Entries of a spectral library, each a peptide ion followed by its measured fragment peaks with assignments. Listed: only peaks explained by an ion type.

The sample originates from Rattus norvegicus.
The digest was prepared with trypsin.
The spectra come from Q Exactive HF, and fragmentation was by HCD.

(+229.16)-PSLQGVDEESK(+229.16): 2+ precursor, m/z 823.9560
	mass=230.17;height=100 (cleaved tag)
	mass=376.28;height=27 (y1)
	mass=414.26;height=15 (b2)
	mass=463.31;height=28 (y2)
	mass=527.34;height=21 (b3)
	mass=592.36;height=10 (y3)
	mass=655.40;height=25 (b4)
	mass=712.43;height=6 (b5)
	mass=721.40;height=47 (y4)
	mass=811.48;height=10 (b6)
	mass=814.94;height=27 (parent-H2O 2+)
	mass=836.42;height=15 (y5)
	mass=926.52;height=34 (b7)
	mass=992.51;height=29 (y7)
	mass=1055.57;height=14 (b8)
	mass=1103.55;height=11 (y8-NH3)
	mass=1184.60;height=10 (b9)
	mass=1233.66;height=8 (y9)
	mass=1320.70;height=10 (y10)
Reliability: 99%

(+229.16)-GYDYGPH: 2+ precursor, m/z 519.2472
	mass=110.07;height=100 (Imm-H)
	mass=136.08;height=35 (Imm-Y)
	mass=156.08;height=63 (y1)
	mass=230.17;height=51 (cleaved tag)
	mass=235.12;height=25 (y2-H2O)
	mass=253.13;height=30 (y2)
	mass=310.15;height=15 (y3)
	mass=473.21;height=20 (y4)
	mass=565.28;height=76 (b3)
	mass=728.35;height=14 (b4)
	mass=785.37;height=64 (b5)
Reliability: 95%

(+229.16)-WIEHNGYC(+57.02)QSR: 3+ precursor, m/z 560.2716
	mass=101.07;height=16 (Imm-Q)
	mass=102.06;height=9 (Imm-E)
	mass=110.07;height=100 (Imm-H)
	mass=158.09;height=9 (y1-NH3)
	mass=175.12;height=27 (y1)
	mass=230.17;height=28 (cleaved tag)
	mass=398.22;height=16 (b4 2+)
	mass=416.25;height=14 (b1)
	mass=550.24;height=18 (y4)
	mass=554.60;height=8 (parent-NH3 3+)
	mass=658.38;height=54 (b3)
	mass=713.31;height=8 (y5)
	mass=770.33;height=27 (y6)
	mass=867.34;height=8 (y7-NH3)
	mass=884.37;height=25 (y7)
Reliability: 99%